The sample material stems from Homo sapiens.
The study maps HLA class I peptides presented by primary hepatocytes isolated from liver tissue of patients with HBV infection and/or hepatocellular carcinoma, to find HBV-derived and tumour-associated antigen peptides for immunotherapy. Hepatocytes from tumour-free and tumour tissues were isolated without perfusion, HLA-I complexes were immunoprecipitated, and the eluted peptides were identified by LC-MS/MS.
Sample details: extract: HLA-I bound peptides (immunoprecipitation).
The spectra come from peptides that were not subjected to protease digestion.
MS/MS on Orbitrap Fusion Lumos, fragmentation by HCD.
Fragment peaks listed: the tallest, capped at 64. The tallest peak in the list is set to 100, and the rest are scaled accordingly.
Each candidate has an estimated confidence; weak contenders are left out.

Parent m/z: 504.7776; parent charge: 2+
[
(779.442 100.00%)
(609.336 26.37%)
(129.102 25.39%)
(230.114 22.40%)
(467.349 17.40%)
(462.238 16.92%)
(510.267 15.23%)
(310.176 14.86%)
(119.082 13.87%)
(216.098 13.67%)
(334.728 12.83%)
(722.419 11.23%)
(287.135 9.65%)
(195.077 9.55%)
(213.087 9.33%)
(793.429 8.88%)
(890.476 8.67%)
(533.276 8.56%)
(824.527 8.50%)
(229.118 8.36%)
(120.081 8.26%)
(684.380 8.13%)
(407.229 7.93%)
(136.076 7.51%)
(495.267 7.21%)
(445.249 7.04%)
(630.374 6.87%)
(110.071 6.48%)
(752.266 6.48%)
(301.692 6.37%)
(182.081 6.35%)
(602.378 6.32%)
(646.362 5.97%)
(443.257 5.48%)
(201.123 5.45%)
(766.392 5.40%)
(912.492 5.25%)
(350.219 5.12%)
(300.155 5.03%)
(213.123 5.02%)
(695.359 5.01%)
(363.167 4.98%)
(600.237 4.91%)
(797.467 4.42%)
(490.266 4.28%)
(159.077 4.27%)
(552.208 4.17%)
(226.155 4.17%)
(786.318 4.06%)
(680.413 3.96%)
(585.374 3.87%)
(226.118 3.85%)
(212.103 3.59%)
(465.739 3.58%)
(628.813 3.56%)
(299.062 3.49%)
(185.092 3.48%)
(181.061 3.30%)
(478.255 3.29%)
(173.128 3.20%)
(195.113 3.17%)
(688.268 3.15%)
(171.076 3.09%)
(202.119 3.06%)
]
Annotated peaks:
m/z 182.081: y1
m/z 510.267: y4
m/z 609.336: y5
m/z 722.419: y6
m/z 779.442: y7
m/z 230.114: b2
m/z 287.135: b3
m/z 890.476: y8-NH3
m/z 445.249: y8-H2O^2+
m/z 212.103: b2-H2O
m/z 213.087: b2-NH3
m/z 202.119: a2
m/z 136.076: immonium Y
Sequences that fit:
  TQGLVTRAY, confident
PTMs: none; Theoretical neutral mass: 1007.5400 Da; Precursor mass error: +0.6 ppm; Explained intensity: 40%; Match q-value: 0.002; Order taken from the database: T1-Q2, T6-A8